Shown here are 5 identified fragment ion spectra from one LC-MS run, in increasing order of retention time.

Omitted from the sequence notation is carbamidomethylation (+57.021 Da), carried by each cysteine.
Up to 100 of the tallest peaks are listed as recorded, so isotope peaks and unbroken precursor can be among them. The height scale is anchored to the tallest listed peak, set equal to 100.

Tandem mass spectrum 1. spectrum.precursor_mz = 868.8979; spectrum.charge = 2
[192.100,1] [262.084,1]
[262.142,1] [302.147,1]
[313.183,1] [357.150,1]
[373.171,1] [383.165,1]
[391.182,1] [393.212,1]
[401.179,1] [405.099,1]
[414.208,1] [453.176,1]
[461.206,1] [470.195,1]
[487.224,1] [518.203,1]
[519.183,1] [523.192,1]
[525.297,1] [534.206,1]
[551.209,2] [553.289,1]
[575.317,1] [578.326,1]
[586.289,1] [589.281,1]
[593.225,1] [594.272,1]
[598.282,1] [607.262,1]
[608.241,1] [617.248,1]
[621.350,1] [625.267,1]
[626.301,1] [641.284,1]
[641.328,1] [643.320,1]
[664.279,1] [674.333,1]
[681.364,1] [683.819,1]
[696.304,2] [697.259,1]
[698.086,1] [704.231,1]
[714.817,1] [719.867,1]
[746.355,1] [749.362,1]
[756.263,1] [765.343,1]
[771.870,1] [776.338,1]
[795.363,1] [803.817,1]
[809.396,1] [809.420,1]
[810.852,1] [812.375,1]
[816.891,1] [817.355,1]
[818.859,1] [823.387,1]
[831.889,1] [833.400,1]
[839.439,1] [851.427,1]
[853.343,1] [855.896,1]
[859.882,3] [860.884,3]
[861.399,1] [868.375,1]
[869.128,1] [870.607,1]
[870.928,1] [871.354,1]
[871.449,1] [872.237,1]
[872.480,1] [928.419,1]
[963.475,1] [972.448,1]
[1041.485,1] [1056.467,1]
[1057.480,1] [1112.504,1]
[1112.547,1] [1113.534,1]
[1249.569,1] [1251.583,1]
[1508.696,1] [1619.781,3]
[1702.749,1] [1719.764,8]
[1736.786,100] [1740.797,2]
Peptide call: NNTASHALYTLCEDK
Reliability: 0.90
Protein's organism: Saccharomyces cerevisiae
Assigned peaks: y2+ (262.142) | a3+ (302.147) | y3-H2O+ (373.171) | b4-H2O+ (383.165) | y3+ (391.182) | b4+ (401.179) | b5-H2O+ (470.195) | y4+ (551.209) | b6-H2O+ (607.262) | b6-NH3+ (608.241) | b6+ (625.267) | b7+ (696.304) | y6+ (765.343) | b9+ (972.448) | y8+ (1041.485) | b10-NH3+ (1056.467) | y13+ (1508.696) | precursor+ (1736.786)

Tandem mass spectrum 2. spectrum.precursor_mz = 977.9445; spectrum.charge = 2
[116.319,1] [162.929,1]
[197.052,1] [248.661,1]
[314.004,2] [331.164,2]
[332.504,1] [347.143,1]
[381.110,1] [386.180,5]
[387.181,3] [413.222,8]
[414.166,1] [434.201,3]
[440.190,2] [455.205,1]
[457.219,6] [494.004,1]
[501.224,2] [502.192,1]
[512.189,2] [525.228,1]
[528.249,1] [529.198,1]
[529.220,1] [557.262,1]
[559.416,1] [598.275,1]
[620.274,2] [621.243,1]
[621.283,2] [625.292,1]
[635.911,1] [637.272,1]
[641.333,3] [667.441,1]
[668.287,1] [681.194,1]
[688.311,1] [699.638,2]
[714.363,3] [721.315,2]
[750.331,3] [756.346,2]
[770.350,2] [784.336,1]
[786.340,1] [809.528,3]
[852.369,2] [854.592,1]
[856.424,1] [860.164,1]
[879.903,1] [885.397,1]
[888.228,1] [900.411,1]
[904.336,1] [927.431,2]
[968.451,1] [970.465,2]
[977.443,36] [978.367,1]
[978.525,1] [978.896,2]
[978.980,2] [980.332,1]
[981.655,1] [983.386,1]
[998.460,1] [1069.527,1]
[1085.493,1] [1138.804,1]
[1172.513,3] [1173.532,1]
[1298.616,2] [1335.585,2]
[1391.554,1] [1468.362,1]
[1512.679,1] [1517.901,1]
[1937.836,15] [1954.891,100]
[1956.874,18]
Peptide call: QAWAYYSSGANDEVTHR
Reliability: 0.90
Protein's organism: Saccharomyces cerevisiae
Assigned peaks: b3+ (386.180) | y3+ (413.222) | b4-NH3+ (440.190) | b4+ (457.219) | b5+ (620.274) | b5+ isotope (621.283) | y5+ (641.333) | y12++ (668.287) | b7-H2O+ (852.369) | y9+ (998.460) | y10+ (1085.493) | y11+ (1172.513) | y12+ (1335.585)

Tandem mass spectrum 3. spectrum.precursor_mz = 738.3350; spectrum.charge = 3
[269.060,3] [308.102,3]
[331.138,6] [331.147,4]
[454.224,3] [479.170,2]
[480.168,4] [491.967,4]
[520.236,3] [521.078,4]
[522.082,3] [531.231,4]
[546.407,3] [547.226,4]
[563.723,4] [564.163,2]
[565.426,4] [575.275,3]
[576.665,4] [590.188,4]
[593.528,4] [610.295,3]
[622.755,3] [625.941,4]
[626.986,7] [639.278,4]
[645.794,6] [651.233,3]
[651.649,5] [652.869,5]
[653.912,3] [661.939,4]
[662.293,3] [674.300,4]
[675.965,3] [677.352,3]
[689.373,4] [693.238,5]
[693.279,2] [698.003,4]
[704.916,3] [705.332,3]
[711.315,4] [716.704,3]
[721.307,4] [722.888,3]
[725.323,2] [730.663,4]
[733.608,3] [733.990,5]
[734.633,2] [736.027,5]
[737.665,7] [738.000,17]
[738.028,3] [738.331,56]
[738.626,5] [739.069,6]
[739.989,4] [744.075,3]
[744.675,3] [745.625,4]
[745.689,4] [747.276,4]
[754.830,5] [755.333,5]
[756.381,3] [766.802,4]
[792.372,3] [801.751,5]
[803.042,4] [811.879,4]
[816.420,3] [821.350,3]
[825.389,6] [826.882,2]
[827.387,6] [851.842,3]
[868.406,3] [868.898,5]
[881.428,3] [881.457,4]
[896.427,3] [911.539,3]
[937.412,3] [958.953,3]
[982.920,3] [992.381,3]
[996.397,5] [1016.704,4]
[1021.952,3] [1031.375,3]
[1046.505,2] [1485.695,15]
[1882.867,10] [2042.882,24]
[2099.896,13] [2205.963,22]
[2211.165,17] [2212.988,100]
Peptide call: LGCFNLSMEGHANCVNYVK
Reliability: 0.90
Protein's organism: Saccharomyces cerevisiae
Assigned peaks: b3+ (331.147) | y11++ (645.794) | b6+ (705.332) | y12++ (711.315) | precursor+++ (738.331) | y13++ (754.830) | y13++ isotope (755.333) | b7+ (792.372) | y15++ (868.406) | y7+ (896.427) | y17++ (1021.952) | y16+ (1882.867) | y17+ (2042.882) | y18+ (2099.896) | precursor+ (2212.988)

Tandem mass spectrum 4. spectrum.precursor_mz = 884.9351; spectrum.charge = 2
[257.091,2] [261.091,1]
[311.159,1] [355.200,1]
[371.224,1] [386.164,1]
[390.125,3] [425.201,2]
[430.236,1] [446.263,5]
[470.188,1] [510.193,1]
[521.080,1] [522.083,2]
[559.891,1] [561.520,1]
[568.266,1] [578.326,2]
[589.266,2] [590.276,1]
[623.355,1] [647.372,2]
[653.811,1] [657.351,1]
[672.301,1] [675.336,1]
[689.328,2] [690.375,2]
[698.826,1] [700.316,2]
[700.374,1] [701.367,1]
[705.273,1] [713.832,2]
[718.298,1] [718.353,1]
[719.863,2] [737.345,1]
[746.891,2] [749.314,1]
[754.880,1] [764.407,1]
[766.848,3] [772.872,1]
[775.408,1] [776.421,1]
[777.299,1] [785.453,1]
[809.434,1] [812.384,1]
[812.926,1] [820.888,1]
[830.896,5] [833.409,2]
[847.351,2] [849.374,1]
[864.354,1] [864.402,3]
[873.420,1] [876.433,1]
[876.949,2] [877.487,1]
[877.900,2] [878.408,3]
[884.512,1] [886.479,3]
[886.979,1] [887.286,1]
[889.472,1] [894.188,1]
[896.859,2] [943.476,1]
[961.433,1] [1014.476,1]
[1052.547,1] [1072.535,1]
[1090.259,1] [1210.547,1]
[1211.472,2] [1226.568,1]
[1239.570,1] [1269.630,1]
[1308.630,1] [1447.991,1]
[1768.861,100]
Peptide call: MEEAKEELYSIIGEK
Reliability: 0.90
Protein's organism: Saccharomyces cerevisiae
Assigned peaks: b2+ (261.091) | y4+ (446.263) | b5+ (589.266) | y12++ (690.375) | y7+ (809.434) | b7+ (847.351) | precursor-NH3++ (876.433) | precursor+ (1768.861)

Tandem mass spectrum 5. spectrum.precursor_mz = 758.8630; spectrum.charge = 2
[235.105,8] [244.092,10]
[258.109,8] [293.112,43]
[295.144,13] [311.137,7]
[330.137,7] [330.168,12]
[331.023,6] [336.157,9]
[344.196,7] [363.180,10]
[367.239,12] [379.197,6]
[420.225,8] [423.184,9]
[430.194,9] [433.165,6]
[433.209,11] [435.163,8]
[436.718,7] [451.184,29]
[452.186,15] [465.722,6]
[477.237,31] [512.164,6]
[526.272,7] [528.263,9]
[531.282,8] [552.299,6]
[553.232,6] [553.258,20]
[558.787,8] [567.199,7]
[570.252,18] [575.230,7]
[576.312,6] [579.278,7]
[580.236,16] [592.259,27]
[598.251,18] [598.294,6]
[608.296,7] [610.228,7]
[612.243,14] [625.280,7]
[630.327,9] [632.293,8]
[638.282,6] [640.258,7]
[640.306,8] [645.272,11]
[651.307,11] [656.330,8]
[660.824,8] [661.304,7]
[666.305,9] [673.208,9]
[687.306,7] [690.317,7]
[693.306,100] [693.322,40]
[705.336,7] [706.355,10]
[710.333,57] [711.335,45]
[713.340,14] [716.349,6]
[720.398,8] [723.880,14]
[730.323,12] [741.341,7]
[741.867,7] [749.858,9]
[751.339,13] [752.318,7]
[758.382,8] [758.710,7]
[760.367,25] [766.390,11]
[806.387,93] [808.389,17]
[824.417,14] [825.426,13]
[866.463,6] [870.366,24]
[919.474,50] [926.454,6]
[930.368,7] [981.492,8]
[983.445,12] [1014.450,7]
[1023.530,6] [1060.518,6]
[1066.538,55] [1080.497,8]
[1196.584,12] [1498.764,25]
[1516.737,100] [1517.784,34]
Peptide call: SAYEFLITNSDEK
Reliability: 0.99
Protein's organism: Saccharomyces cerevisiae
Assigned peaks: a4+ (423.184) | b4-H2O+ (433.165) | b4+ (451.184) | b4+ isotope (452.186) | y5-NH3+ (575.230) | b5-H2O+ (580.236) | y5+ (592.259) | b5+ (598.251) | y10++ (598.294) | y6+ (693.306) | b6-H2O+ (693.322) | y12-H2O++ (706.355) | precursor-H2O++ (749.858) | y7+ (806.387) | b7+ (824.417) | b7+ isotope (825.426) | y8+ (919.474) | y9+ (1066.538)

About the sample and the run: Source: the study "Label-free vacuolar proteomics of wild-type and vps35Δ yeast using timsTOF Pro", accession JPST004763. The sample derives from Saccharomyces cerevisiae. Sample details: strain: BY4741; material: isolated vacuoles; genotype: vps35 deletion; time: stationary phase. Digested with trypsin. Analysis was carried out on timsTOF Pro.